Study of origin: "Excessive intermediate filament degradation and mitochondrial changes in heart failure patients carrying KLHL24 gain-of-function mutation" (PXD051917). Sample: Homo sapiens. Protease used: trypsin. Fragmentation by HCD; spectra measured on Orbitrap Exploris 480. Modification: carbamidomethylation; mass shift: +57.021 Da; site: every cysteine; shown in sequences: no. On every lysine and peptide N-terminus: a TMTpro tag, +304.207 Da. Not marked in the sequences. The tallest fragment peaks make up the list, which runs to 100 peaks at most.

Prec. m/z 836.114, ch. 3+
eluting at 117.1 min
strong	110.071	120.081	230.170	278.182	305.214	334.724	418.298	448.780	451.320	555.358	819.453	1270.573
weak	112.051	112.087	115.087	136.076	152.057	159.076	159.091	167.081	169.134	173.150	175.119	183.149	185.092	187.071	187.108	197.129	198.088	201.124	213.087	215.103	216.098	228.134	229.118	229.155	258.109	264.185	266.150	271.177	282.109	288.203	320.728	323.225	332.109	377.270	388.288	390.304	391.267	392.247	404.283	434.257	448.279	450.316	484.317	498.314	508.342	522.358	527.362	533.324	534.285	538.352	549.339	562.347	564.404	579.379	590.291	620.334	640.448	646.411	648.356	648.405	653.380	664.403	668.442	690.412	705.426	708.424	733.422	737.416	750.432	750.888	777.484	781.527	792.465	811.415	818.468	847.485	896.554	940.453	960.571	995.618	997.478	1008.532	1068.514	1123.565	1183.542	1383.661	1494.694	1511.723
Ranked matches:
1. LHIIDVQLSDAGEYTCVLR, probability 0.99
Monoisotopic mass: 2505.3222 Da
Explained intensity: 56%
Bond coverage: 16 of 18
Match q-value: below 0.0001
Order not fixed by the main ion series: T15-V17
Peak annotations:
110.071	imm H
112.087	imm R-NH3
136.076	imm Y
159.076	internal-DA-CO
175.119	y1
187.071	internal-DA
187.108	internal-DV-CO
201.124	internal-LS
215.103	internal-DV
228.134	internal-VQ
229.118	internal-ID
258.109	internal-AGE
271.177	y2-NH3
278.182	b2²⁺
288.203	y2
305.214	cleaved tag
334.724	b3²⁺
390.304	a1
391.267	b4²⁺
418.298	b1
448.780	b5²⁺
498.314	b6²⁺
527.362	a2
555.358	b2
562.347	b7²⁺
640.448	a3
648.356	y5
668.442	b3
781.527	b4
811.415	y6
896.554	b5
940.453	y7
995.618	b6
997.478	y8
1068.514	y9
1183.542	y10
1270.573	y11
1383.661	y12
1494.694	y13-NH3
1511.723	y13
Probable co-eluting peptide: IMVGSTDDPSVFSLPDSK/3 at m/z 835.11, with y1 451.320, y2 538.352, b2 549.339, b3 648.405, y3 653.380, b4 705.426, y4 750.432, b5 792.465, b7 1008.532, b8 1123.565